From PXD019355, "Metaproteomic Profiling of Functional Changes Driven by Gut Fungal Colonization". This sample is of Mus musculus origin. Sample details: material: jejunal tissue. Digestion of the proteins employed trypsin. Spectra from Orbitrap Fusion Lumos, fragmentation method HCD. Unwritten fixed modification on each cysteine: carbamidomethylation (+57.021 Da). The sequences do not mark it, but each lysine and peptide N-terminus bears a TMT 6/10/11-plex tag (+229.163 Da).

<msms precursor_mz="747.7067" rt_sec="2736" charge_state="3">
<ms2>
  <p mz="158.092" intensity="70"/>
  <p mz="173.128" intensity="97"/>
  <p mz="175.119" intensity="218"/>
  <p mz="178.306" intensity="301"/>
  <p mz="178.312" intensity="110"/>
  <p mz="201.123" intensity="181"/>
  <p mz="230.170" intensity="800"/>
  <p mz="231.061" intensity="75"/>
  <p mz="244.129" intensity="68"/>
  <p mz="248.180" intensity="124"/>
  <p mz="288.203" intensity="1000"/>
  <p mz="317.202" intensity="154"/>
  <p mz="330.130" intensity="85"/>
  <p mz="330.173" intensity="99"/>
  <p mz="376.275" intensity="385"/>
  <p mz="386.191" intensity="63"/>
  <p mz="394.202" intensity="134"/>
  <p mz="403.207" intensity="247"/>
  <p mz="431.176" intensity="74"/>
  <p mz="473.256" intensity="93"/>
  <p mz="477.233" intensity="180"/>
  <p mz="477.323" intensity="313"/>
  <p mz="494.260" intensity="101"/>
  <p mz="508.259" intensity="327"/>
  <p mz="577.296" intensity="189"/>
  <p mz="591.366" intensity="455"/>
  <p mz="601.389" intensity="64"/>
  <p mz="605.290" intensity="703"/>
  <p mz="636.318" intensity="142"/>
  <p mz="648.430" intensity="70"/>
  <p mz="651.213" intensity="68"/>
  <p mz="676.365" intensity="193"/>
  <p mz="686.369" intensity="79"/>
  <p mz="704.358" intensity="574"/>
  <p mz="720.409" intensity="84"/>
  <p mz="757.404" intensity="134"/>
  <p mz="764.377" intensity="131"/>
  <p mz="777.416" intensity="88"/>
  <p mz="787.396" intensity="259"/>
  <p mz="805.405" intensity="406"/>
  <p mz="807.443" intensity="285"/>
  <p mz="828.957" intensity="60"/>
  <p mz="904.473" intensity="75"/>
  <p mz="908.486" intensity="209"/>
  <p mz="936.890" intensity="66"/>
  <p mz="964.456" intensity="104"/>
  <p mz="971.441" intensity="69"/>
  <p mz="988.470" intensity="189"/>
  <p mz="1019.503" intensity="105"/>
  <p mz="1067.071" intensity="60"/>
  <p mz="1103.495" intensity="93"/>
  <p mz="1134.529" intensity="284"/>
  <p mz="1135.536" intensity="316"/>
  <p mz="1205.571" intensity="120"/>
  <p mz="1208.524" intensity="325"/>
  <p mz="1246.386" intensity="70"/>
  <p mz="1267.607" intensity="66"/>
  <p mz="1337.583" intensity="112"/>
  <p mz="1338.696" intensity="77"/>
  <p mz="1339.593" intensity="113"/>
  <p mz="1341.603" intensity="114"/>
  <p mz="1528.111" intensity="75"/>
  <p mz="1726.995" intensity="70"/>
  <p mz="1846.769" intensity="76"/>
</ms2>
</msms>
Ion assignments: y1 376.28, y2 477.32, y3 591.37, y4 720.41, y5 807.44, y6 908.49, b1 317.20, b2 477.23, b3 605.29, b4 704.36, b5 805.41, b6 904.47, b7 1019.50, b8 1134.53, b9 1205.57, b5-H2O 787.40, a3 577.30, a4 676.37, a5 777.42, int(VDD) 330.13, int(TVDD) 431.18, tag ion 230.17, b8 iso1 1135.54
Proposed sequence: SCQVTVDDAQTSENTK - 99%
Modified residues: only the fixed ones
Precursor mass error: -0.6 ppm
Backbone bonds with an ion: 15 of 15
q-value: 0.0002
Taxon: Mus musculus
Cleavage: one end was not made by the enzyme
Stretches of unproven order: none